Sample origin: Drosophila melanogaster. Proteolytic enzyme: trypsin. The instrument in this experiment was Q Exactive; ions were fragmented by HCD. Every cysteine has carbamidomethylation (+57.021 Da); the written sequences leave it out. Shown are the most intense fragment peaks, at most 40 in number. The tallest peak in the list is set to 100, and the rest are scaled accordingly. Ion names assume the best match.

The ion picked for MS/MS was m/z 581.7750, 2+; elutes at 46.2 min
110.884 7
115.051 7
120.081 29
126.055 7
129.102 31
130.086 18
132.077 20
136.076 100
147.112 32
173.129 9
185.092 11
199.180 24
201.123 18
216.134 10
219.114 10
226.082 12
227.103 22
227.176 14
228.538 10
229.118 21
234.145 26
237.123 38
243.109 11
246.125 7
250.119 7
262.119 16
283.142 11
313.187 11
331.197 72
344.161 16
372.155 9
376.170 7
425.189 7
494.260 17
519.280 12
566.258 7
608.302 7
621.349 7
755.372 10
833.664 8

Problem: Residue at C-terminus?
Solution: That is lysine (K).

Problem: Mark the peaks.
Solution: 120.081 immonium F, 129.102 y1-H2O+, 130.086 y1-NH3+, 136.076 immonium Y, 147.112 y1+, 185.092 internal PS, 216.134 y2-H2O+, 227.103 b2-H2O+, 234.145 y2+, 262.119 internal FN, 313.187 y3-H2O+, 331.197 y3+, 494.260 y4+, 608.302 y5+, 755.372 y6+

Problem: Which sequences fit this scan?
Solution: [+42.0106]-TTYFNYPSK, probability 99%

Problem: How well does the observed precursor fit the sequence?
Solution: Error +1.0 ppm vs. calculated m/z 581.7744.